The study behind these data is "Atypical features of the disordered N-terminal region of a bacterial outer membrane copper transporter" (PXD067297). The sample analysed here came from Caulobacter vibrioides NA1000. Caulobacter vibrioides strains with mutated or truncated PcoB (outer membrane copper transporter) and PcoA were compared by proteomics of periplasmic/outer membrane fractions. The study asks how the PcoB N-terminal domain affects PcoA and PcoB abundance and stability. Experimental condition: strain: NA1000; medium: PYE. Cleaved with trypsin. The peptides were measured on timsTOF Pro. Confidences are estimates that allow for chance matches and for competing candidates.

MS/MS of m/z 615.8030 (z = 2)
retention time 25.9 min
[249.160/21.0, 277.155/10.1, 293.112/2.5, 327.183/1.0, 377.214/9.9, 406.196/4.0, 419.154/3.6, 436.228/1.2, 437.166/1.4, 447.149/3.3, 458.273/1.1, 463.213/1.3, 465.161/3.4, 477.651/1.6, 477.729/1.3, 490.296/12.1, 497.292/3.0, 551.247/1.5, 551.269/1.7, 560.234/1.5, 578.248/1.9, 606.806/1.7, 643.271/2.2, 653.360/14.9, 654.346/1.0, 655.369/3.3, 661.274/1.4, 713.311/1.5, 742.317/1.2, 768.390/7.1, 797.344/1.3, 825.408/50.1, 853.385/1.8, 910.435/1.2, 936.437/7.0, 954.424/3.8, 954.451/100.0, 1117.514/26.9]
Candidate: LYEGDYLTTR
Chance of being right: 99%
Lower-ranked matches: -
Molecular formula: C55H83N13O19
Monoisotopic mass: 1229.5928 Da
Intensity explained: 88%
Backbone bonds with an ion: 7 of 9
Taxon: Caulobacter vibrioides
Residues the ladder does not order: T8-R10
Peak identities: y8 at 954.451, y7 at 825.408, y9 at 1117.514, a2 at 249.160, y5 at 653.360, y4 at 490.296, b2 at 277.155, y3 at 377.214, y6 at 768.390, y8-H2O at 936.437, b3 at 406.196, internal YEGD at 465.161, internal YE at 293.112, b5 at 578.248, b5-H2O at 560.234, b4 at 463.213, y8 2+ at 477.729, y5 2+ at 327.183